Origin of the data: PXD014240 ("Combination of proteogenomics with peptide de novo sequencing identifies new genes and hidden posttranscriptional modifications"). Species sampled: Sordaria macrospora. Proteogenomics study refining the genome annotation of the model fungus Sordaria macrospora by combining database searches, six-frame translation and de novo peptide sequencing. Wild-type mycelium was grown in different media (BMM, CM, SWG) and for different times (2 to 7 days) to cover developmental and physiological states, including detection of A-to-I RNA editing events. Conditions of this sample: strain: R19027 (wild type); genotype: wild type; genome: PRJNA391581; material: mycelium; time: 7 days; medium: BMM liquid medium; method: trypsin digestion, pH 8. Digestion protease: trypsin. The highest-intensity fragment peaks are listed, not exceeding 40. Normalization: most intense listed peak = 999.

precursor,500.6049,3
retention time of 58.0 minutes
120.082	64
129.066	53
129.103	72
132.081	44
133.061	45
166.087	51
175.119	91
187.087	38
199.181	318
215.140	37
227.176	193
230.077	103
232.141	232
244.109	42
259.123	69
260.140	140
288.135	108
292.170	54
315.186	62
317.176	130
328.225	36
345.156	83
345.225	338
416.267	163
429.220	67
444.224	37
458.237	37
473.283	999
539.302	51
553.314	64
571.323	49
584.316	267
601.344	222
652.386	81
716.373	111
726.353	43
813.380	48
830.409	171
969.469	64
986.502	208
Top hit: ILTWGVNDQGALGR
ID confidence: 0.99
Modifications: none; Chemical formula: C66H106N20O20; Theoretical neutral mass: 1498.7892 Da; Precursor error: +2.4 ppm; Organism: Sordaria macrospora
Fragment assignments: internal GA 129.07 | y1 175.12 | a2 199.18 | internal LT 215.14 | b2 227.18 | internal ND 230.08 | y2 232.14 | internal WG 244.11 | internal TW-CO 260.14 | internal TW 288.14 | b3 328.23 | internal TWG 345.16 | y3 345.23 | y4 416.27 | internal TWGV 444.22 | internal LTWG 458.24 | y5 473.28 | b5-H2O 553.31 | b5 571.32 | y6-NH3 584.32 | y6 601.34 | b6-H2O 652.39 | y7 716.37 | y8-NH3 813.38 | y8 830.41 | y10-NH3 969.47 | y10 986.50